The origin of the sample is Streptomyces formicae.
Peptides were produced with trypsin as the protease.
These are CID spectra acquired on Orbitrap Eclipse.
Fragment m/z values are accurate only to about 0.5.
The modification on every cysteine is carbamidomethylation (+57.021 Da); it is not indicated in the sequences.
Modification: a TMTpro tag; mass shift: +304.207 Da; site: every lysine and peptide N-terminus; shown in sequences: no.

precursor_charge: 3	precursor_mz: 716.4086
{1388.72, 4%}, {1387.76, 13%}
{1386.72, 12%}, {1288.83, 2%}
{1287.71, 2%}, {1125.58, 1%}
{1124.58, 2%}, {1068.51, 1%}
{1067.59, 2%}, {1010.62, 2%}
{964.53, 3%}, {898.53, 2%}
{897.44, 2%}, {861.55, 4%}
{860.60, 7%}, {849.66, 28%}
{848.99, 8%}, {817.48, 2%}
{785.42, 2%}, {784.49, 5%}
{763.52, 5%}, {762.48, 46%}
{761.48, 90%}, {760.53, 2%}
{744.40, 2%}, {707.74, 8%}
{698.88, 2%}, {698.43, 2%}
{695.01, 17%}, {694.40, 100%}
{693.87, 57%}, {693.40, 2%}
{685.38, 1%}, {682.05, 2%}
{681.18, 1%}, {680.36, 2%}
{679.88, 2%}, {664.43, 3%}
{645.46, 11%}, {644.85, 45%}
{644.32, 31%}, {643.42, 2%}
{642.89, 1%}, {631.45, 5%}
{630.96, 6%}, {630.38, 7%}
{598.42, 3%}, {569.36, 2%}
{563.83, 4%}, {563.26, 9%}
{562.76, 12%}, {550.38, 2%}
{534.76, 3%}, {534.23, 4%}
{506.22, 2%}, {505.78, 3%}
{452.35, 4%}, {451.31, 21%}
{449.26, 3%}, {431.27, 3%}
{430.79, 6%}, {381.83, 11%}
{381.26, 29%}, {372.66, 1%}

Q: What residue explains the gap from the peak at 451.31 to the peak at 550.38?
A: Delta = 99.07; match: valine (V) (residue mass 99.07).

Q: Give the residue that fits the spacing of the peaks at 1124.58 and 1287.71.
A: The spacing of 163.13 matches tyrosine (Y), whose residue mass is 163.06.

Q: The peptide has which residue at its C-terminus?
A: Lysine, symbol K.

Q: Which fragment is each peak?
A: 451.31 -> y1 | 550.38 -> y2 | 664.43 -> y3 | 761.48 -> y4 | 381.26 -> y4++ | 860.60 -> y5 | 430.79 -> y5++ | 897.44 -> b5 | 1010.62 -> b6 | 1067.59 -> b7 | 534.23 -> b7++ | 1124.58 -> b8 | 562.76 -> b8++ | 1287.71 -> b9 | 644.32 -> b9++ | 1386.72 -> b10 | 693.87 -> b10++ | 848.99 -> b13++ | 744.40 -> y4-NH3 | 452.35 -> y1 isotope | 762.48 -> y4 isotope | 861.55 -> y5 isotope | 1068.51 -> b7 isotope | 1125.58 -> b8 isotope | 1288.83 -> b9 isotope

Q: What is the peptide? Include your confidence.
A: YPFNALGGYVPNVK (prob. 99%)